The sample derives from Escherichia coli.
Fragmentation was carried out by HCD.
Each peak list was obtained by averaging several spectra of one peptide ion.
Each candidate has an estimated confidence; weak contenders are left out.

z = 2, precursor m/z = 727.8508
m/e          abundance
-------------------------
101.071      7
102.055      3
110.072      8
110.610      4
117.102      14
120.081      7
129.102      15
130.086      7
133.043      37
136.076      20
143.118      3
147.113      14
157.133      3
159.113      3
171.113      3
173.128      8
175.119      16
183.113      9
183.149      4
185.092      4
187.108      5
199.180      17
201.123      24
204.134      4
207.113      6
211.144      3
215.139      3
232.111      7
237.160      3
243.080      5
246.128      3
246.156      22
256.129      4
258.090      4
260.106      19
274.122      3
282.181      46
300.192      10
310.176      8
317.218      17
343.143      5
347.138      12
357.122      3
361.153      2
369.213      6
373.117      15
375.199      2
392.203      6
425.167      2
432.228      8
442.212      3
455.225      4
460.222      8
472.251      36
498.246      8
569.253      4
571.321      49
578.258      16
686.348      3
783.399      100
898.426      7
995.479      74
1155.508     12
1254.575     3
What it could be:
- ISVC(cam)PDPDVPEAR	99%
PTMs: carbamidomethylation on C4
Bond coverage: 11 of 12
Order not fixed by the main ion series: I1-S2
Fragment annotation: {"y7": 783.399, "y9": 995.479, "y5": 571.321, "b3-H2O": 282.181, "immonium C(cam)": 133.043, "y4": 472.251, "b2": 201.123, "y2": 246.156, "internal-VC(cam)": 260.106, "y1": 175.119, "y10^2": 578.258, "internal-C(cam)PD": 373.117, "y10": 1155.508, "internal-SVC(cam)": 347.138, "b3": 300.192, "b2-H2O": 183.113, "a4": 432.228, "b4": 460.222, "a2": 173.128, "y9^2": 498.246, "internal-VC(cam)-CO": 232.111, "y8": 898.426, "y7^2": 392.203, "internal-SV": 187.108, "y4-NH3": 455.225, "y10-H2O^2": 569.253, "internal-C(cam)P": 258.090, "b4-H2O": 442.212, "internal-SV-CO": 159.113, "y6": 686.348, "immonium E": 102.055, "y11": 1254.575, "internal-PDPD": 425.167, "y3": 375.199}